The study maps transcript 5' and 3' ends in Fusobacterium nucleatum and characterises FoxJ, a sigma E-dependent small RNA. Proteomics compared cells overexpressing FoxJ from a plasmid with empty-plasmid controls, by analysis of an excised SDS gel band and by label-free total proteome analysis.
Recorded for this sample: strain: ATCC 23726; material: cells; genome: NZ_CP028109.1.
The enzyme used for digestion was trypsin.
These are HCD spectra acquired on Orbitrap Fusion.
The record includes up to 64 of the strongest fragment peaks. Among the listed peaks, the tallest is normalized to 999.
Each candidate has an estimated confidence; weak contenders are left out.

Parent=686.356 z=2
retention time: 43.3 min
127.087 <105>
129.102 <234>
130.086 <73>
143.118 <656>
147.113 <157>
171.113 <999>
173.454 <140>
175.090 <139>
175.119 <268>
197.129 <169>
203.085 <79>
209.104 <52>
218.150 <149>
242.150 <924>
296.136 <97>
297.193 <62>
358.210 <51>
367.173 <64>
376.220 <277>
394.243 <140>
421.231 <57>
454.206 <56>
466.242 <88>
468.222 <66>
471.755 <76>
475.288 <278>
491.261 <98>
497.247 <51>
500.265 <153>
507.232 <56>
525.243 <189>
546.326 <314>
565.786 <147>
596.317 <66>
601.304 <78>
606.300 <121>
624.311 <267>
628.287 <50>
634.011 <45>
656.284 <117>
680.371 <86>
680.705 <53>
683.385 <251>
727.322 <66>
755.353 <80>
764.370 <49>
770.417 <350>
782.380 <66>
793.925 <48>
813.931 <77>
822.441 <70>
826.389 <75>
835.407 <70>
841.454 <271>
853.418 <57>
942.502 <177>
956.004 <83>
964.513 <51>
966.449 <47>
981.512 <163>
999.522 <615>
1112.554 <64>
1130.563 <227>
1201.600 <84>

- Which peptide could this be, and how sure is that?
  1. GLAMGTASHAVGTAK (confidence 0.99)

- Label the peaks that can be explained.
  129.102 y1-H2O | 130.086 y1-NH3 | 143.118 a2 | 147.113 y1 | 171.113 b2 | 175.090 internal-AM-CO | 203.085 internal-AM | 209.104 internal-HA | 218.150 y2 | 242.150 b3 | 296.136 internal-ASH | 358.210 y4-H2O | 367.173 internal-ASHA | 376.220 y4 | 421.231 y9²⁺ | 471.755 y10²⁺ | 475.288 y5 | 491.261 y11-H2O²⁺ | 500.265 y11²⁺ | 546.326 y6 | 565.786 y12²⁺ | 601.304 y13²⁺ | 683.385 y7 | 770.417 y8 | 826.389 b9 | 841.454 y9 | 942.502 y10 | 981.512 y11-H2O | 999.522 y11 | 1112.554 y12-H2O | 1130.563 y12 | 1201.600 y13